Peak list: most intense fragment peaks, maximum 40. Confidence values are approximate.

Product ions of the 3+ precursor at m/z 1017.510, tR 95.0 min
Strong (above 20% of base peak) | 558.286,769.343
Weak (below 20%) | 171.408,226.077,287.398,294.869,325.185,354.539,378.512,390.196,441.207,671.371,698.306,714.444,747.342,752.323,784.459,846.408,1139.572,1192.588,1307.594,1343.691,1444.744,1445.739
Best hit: [Carbamidomethyl]-SPQAQEAPVNIDEGLTGC[Carbamidomethyl]TIQLLPAQDK
Estimated confidence: less likely, 35%
Neutral mass: 3049.508 Da
Fragment ions:
ion	m/z
y3	390.196
b4	441.207
y5	558.286
y6	671.371
b6	698.306
b7-17	752.323
b7	769.343
y7	784.459
b11	1192.588
y12	1343.691
y13	1444.744
y13 M+1	1445.739

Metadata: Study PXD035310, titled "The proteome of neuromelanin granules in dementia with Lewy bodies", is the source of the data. Sample organism: Homo sapiens. Exploratory study of the proteome of neuromelanin granules and the surrounding substantia nigra tissue, isolated by laser microdissection from post-mortem brains of dementia with Lewy bodies cases and healthy controls. Global label-free data-dependent proteomics was validated by targeted parallel reaction monitoring. Protease: trypsin. Fragmentation: HCD; instrument: Orbitrap Fusion Lumos.